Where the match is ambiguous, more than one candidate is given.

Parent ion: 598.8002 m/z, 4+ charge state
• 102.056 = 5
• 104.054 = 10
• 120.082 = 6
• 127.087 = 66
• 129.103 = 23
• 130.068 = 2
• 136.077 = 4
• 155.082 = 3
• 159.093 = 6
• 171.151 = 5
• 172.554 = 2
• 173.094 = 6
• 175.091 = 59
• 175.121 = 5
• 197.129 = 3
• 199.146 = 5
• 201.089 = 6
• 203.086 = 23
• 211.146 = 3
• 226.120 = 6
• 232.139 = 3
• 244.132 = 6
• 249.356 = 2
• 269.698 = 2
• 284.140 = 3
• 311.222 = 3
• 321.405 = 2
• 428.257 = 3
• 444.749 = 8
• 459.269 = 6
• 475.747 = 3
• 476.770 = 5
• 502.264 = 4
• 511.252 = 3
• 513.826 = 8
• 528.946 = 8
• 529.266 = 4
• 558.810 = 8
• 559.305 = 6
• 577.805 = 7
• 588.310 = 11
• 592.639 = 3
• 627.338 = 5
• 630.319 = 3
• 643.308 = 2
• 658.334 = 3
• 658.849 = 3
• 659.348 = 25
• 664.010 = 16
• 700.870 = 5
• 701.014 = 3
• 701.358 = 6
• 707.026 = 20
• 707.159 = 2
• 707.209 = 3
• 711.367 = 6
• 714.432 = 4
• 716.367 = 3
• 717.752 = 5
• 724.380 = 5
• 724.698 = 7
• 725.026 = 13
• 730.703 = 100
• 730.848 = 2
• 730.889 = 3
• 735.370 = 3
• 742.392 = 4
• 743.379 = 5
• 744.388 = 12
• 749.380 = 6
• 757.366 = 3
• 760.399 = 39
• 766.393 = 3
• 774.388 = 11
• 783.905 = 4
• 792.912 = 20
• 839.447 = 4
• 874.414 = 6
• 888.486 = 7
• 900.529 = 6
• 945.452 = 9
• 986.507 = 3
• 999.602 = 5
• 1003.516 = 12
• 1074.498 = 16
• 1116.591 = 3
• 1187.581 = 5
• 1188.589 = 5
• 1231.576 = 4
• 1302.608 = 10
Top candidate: AMAETLRGDMAELDKTAENIGR, probability 99%
Modifications: none
Molecular formula: C97H166N30O36S2
Calculated monoisotopic mass: 2391.1522 Da
Precursor error: +8.1 ppm
Cleavages seen: 17 of 21
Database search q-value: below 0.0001
Residues whose order the peaks leave open: R7-D9, A11-E12, N19-I20
Peak identities:
E immonium	102.056
M immonium	104.054
int. TA-H2O	155.082
int. TA	173.094
a2	175.091
y1	175.121
int. AE	201.089
b2	203.086
y2	232.139
int. DK	244.132
y8^2+	444.749
y4	459.269
y9^2+	502.264
y10^2+	558.810
y5	588.310
y16^3+	592.639
y17^3+	630.319
y12^2+	658.849
y6	659.348
y18^3+	664.010
y19^3+	707.026
y13^2+	724.380
y20^3+	730.703
y7-H2O	742.392
y7-NH3	743.379
y7	760.399
y21^3+	774.388
y8	888.486
b9	945.452
y9-NH3	986.507
y9	1003.516
y10	1116.591

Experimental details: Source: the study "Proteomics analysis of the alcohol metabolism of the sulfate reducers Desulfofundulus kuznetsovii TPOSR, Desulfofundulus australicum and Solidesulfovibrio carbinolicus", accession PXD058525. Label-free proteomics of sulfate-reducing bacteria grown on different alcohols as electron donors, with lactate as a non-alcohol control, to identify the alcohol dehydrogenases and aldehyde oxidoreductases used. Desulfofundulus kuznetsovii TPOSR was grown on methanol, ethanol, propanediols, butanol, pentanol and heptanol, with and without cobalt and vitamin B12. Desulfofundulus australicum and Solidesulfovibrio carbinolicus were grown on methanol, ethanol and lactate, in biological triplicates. The sample: material: cells; genotype: wild type; treatment: electron donor: methanol; dose: 20 mM; medium: sulfate basal medium with cobalt and vitamin B12; time: mid-exponential phase. Protease: trypsin. Spectra were acquired by HCD fragmentation; the instrument was Orbitrap Exploris 480.